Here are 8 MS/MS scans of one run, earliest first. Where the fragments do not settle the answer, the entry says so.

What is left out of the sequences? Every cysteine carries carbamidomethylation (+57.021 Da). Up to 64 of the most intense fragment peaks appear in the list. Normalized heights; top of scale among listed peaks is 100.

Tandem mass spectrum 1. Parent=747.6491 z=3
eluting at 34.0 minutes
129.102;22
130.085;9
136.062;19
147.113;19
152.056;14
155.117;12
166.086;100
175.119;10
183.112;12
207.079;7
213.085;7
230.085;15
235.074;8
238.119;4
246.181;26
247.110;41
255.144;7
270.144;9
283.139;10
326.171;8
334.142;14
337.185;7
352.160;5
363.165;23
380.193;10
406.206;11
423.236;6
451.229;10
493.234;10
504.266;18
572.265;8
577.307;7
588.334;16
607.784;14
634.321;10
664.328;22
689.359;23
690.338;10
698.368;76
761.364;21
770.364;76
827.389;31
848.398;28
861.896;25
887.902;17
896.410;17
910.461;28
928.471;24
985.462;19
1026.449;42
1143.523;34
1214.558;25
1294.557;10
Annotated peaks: 770.364: y15^2; 247.110: b2; 1143.523: y11; 827.389: y16^2; 848.398: y8; 246.181: y2; 861.896: y17-H3PO4^2; 1214.558: y12; 129.102: y1-H2O; 664.328: y13^2; 761.364: y7; 147.113: y1; 985.462: y9; 504.266: y4; 334.142: b3; 607.784: y12^2; 183.112: b2-CH4SO; 493.234: y9^2; 130.085: y1-NH3; 270.144: b3-CH4SO; 235.074: internal M[+15.9949]S; 326.171: internal PDL; 572.265: y11^2; 207.079: internal M[+15.9949]S-CO; 213.085: internal PD
Top candidate: VM[+15.9949]SSS[+79.9663]NPDLAGTHSAADEEVK
Chance of being right: 70%
Close rivals: VM[+15.9949]SS[+79.9663]SNPDLAGTHSAADEEVK, probability 20%; VM[+15.9949]S[+79.9663]SSNPDLAGTHSAADEEVK, probability 5%
From protein: Dedicator of cytokinesis protein 8 (DOCK8, Q8NF50)

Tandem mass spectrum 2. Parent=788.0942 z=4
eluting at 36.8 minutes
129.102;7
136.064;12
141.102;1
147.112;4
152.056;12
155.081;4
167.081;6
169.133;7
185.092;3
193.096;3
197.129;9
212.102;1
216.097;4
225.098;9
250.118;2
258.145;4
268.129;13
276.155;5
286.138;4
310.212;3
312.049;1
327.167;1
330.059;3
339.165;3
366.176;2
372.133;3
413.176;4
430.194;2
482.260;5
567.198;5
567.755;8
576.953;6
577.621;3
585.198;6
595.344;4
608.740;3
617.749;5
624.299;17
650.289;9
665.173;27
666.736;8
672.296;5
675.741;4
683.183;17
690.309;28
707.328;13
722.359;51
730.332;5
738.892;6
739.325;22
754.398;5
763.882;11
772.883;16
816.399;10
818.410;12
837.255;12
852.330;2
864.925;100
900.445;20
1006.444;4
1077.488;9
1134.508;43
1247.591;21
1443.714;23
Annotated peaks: 864.925: y17^2; 722.359: y14^2; 1134.508: y11; 690.309: y6; 665.173: b6-H2O; 1443.714: y14; 1247.591: y12; 900.445: y18^2; 624.299: y12^2; 683.183: b6; 772.883: y15^2; 268.129: internal PST-H2O; 818.410: y7; 837.255: b8; 763.882: y15-H2O^2; 816.399: y16^2; 1077.488: y10; 225.098: b2; 197.129: internal PV; 666.736: b14-H2O^2; 567.755: y11^2; 129.102: y1-H2O; 169.133: internal PV-CO; 576.953: y17^3; 167.081: internal SP-H2O; 276.155: y2; 482.260: internal PSTPV; 672.296: y6-H2O; 216.097: internal NT; 258.145: y2-H2O; 675.741: b14^2; 155.081: internal PG; 413.176: internal PGGSN; 595.344: internal PSTPVI; 286.138: internal PST; 147.112: y1; 310.212: internal PVI; 372.133: b3; 185.092: internal SP; 339.165: internal SPGP; 366.176: internal PGPGG; 212.102: internal GPG
Top candidate: SHM[+15.9949]S[+79.9663]GSPGPGGSNTAPSTPVIGGSDKPGMEEK
Chance of being right: 60%
Close rivals: SHM[+15.9949]SGS[+79.9663]PGPGGSNTAPSTPVIGGSDKPGMEEK, probability 40%
From protein: Extended synaptotagmin-2 (ESYT2, A0FGR8)

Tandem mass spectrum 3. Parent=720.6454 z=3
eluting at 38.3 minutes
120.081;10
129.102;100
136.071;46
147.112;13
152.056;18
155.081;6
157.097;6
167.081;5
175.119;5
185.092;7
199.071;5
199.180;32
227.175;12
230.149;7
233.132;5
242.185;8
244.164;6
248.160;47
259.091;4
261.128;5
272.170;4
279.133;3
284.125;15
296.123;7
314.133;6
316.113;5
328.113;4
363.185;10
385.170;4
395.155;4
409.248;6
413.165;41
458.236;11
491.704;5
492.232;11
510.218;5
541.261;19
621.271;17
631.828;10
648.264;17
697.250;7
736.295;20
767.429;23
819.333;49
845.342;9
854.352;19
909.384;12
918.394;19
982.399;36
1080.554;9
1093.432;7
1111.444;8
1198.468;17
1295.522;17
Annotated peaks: 129.102: y1-H2O; 819.333: y7-H3PO4; 248.160: y2; 413.165: internal PGEE; 982.399: y8-H3PO4; 199.180: a2; 767.429: b7; 736.295: y6; 854.352: y15-H3PO4^2; 918.394: y16-H3PO4^2; 621.271: y5; 1295.522: y11-H3PO4; 648.264: y11-H3PO4^2; 1198.468: y10-H3PO4; 284.125: internal PGE; 147.112: y1; 227.175: b2; 492.232: y4; 363.185: y3; 1080.554: b10; 242.185: internal LK; 1111.444: y9-H3PO4; 296.123: internal EPS-H2O; 185.092: internal PS; 230.149: y2-H2O; 697.250: y11^2; 155.081: internal PG; 314.133: internal EPS; 157.097: internal PS-CO; 167.081: internal PS-H2O; 510.218: internal PGEEP; 491.704: y8-H3PO4^2; 316.113: internal GEE; 259.091: internal EE
Top candidate: LLKPGEEPSEYT[+79.9663]DEEDTK
Chance of being right: 99%
Close rivals: n/a
Mass error: -2.4 ppm; Cleavages seen: 9 of 17; From protein: Membrane-associated progesterone receptor component 2 (PGRMC2, O15173)

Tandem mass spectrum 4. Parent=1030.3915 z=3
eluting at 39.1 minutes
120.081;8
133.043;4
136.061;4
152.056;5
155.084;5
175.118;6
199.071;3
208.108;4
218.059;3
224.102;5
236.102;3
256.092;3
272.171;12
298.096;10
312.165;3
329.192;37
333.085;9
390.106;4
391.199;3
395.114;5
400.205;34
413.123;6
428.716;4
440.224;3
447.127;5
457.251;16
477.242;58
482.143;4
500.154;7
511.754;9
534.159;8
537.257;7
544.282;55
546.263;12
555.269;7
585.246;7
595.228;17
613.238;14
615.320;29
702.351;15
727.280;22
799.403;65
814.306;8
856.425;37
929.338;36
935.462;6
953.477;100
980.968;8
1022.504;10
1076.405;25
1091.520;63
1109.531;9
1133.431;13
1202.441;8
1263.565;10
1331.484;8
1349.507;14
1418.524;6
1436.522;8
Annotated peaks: 953.477: y10; 799.403: y8; 477.242: y10^2; 544.282: y5; 856.425: y9; 329.192: y3; 929.338: b8; 400.205: y8^2; 615.320: y6; 1076.405: b9; 727.280: b6; 595.228: b5-H2O; 457.251: y4; 702.351: y7; 1349.507: b12; 613.238: b5; 1133.431: b10; 272.171: y2; 298.096: b2; 1022.504: y11-H3PO4; 333.085: internal CGD; 511.754: y11-H3PO4^2; 1109.531: y12-H3PO4; 1331.484: b12-H2O; 1436.522: b13; 814.306: b7; 1202.441: b11-H2O; 120.081: imm. F; 500.154: b4; 555.269: y12-H3PO4^2; 585.246: a5; 1418.524: b13-H2O; 413.123: b3; 935.462: y10-H2O; 175.118: y1; 395.114: b3-H2O; 482.143: b4-H2O; 428.716: y9^2; 390.106: internal GCGD; 133.043: imm. C(cam); 218.059: internal GC; 391.199: y8-H2O^2; 440.224: y4-NH3; 312.165: y3-NH3
Top candidate: HCDSINSDFGSESGGCGDSS[+79.9663]PGPSASQGPR
Chance of being right: 98%
Close rivals: n/a
Mass error: -1.1 ppm; Cleavages seen: 21 of 29; From protein: Serine/threonine-protein kinase Nek9 (NEK9, Q8TD19)

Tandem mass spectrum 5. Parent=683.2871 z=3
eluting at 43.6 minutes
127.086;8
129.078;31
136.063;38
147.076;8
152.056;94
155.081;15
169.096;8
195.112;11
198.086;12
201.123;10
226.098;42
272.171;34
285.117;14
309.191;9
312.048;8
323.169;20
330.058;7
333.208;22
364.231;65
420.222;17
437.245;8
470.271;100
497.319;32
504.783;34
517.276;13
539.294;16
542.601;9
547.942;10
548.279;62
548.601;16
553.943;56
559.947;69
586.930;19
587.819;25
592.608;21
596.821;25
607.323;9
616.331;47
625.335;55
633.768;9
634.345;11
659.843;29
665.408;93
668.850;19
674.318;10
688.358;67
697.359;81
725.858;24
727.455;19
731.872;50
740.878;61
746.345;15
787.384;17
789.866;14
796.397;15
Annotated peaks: 470.271: y8^2; 697.359: y14-H3PO4^2; 364.231: y6^2; 740.878: y15-H3PO4^2; 625.335: y12-H3PO4^2; 272.171: y2; 504.783: y9-H3PO4^2; 596.821: y11-H3PO4^2; 668.850: y13-H3PO4^2; 727.455: y6; 746.345: y14^2; 789.866: y15^2; 674.318: y12^2
Top candidate: S[+79.9663]SSQSGSGPSS[+79.9663]PDSVLRPR
Chance of being right: 45%
Close rivals: SS[+79.9663]SQSGSGPSS[+79.9663]PDSVLRPR, probability 30%; SSS[+79.9663]QSGSGPSS[+79.9663]PDSVLRPR, probability 20%
From protein: Leucine-rich repeat and calponin homology domain-containing protein 4 (LRCH4, O75427)

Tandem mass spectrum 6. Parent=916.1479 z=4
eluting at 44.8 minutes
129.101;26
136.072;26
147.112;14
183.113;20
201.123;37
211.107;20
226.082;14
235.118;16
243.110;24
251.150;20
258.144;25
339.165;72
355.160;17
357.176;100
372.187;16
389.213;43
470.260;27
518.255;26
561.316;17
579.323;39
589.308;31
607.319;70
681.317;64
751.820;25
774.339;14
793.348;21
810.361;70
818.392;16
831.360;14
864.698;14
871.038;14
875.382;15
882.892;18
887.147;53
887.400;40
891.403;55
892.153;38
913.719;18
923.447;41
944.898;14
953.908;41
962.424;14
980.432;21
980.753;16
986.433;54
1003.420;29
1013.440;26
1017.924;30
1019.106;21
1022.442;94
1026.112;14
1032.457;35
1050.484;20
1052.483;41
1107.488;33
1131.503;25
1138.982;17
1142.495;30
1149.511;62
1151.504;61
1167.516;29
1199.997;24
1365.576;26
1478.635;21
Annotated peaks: 357.176: b3; 339.165: b3-H2O; 607.319: b5; 810.361: y6; 681.317: y5; 1149.511: b10; 1151.504: y20-H3PO4^2; 389.213: y3; 923.447: y7; 1052.483: y8; 579.323: a5; 201.123: a2; 589.308: b5-H2O; 1167.516: y9; 470.260: b4; 129.101: y1-H2O; 518.255: y4; 1365.576: y11-H3PO4; 1131.503: b10-H2O; 258.144: y2-NH3; 751.820: y12-H3PO4^2; 243.110: internal NQ; 211.107: b2-H2O; 251.150: internal IH; 913.719: b24^3; 372.187: y3-NH3; 235.118: internal HP; 147.112: y1
Top candidate: EVQIHPDSDQISGLHGNSFHS[+79.9663]EDEIEYENQK
Chance of being right: 95%
Close rivals: n/a
Mass error: -0.5 ppm; Cleavages seen: 12 of 30; From protein: Receptor-type tyrosine-protein kinase FLT3 (FLT3, P36888)

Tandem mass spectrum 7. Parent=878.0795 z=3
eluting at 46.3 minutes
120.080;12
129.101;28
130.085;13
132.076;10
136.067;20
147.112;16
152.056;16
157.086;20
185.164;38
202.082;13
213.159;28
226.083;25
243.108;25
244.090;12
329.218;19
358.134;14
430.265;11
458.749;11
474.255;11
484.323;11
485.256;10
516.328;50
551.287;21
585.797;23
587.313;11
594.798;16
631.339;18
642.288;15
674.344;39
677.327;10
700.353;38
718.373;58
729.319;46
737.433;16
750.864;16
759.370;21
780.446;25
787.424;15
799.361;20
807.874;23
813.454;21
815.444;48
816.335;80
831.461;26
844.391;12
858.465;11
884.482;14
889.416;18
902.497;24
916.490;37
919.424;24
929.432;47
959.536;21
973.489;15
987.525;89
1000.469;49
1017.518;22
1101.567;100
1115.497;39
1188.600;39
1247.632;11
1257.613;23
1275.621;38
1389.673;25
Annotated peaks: 1101.567: b10; 987.525: b9; 718.373: y7-H3PO4; 516.328: b4; 1000.469: y9; 815.444: b7; 929.432: y8; 729.319: y6; 1115.497: y10; 1188.600: b11; 1275.621: b12; 185.164: a2; 916.490: b8; 129.101: y1-H2O; 213.159: b2; 831.461: y8-H3PO4; 1389.673: b13; 243.108: internal NQ; 902.497: y9-H3PO4; 585.797: b11-H2O^2; 1257.613: b12-H2O; 807.874: b15-H2O^2; 1017.518: y10-H3PO4; 759.370: b14^2; 551.287: b10^2; 959.536: a9; 329.218: y3-H3PO4; 631.339: y6-H3PO4; 594.798: b11^2; 147.112: y1; 642.288: y5; 358.134: internal NQD; 130.085: y1-NH3; 202.082: internal NS; 120.080: imm. F; 458.749: b8^2; 1247.632: a12; 430.265: y4-H3PO4; 485.256: b9-H2O^2
Top candidate: VLFRPSDTANSSNQDALSSNTS[+79.9663]LK
Chance of being right: 90%
Close rivals: VLFRPSDTANSSNQDALSSNT[+79.9663]SLK, probability 10%
Mass error: -0.4 ppm; Cleavages seen: 15 of 23; From protein: ER membrane protein complex subunit 5 (MMGT1, Q8N4V1)

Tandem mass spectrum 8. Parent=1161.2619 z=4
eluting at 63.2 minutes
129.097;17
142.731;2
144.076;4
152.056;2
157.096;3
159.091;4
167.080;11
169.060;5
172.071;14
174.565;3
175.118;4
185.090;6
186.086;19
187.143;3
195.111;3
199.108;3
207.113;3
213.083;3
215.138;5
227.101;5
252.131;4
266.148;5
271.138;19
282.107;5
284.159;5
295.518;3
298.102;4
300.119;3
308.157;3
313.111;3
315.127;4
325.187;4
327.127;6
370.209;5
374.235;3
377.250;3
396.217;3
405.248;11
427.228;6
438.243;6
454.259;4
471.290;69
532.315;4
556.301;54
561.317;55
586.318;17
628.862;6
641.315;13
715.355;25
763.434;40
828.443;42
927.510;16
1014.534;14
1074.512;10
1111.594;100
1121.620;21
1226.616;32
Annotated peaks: 1111.594: y10; 471.290: y4; 556.301: y10^2; 828.443: y7; 1226.616: y11; 715.355: y6; 186.086: b2; 586.318: y5; 927.510: y8; 1014.534: y9; 641.315: internal PSVLED; 167.080: internal PS-H2O; 405.248: internal YLK; 438.243: internal PPSR; 327.127: internal PND; 185.090: internal PS; 284.159: internal PSV; 266.148: internal PSV-H2O; 227.101: internal EP; 169.060: b2-NH3; 282.107: internal PDS-H2O; 215.138: internal TL; 325.187: internal PNL; 315.127: b3; 159.091: imm. W; 298.102: b3-NH3; 454.259: y4-NH3; 157.096: internal PS-CO; 195.111: internal PP; 300.119: internal PDS; 199.108: internal EP-CO; 187.143: internal TL-CO; 374.235: y3
Top candidate: GQEPNDTNQYLKPPSRPS[+79.9663]PDSSES[+79.9663]DWETLDPSVLEDPNLK
Chance of being right: 10%
Close rivals: GQEPNDTNQYLKPPSRPS[+79.9663]PDSS[+79.9663]ESDWETLDPSVLEDPNLK, probability 10%; GQEPNDTNQYLKPPSRPS[+79.9663]PDS[+79.9663]SESDWETLDPSVLEDPNLK, probability 10%; GQEPNDTNQYLKPPS[+79.9663]RPS[+79.9663]PDSSESDWETLDPSVLEDPNLK, probability 10%; anything else, probability 60%

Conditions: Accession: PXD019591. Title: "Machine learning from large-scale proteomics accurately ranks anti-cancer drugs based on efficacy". Organism of origin: Homo sapiens. Recorded for this sample: material: cancer cell line. Protein digestion was performed with trypsin. Instrument of acquisition: Q Exactive Plus.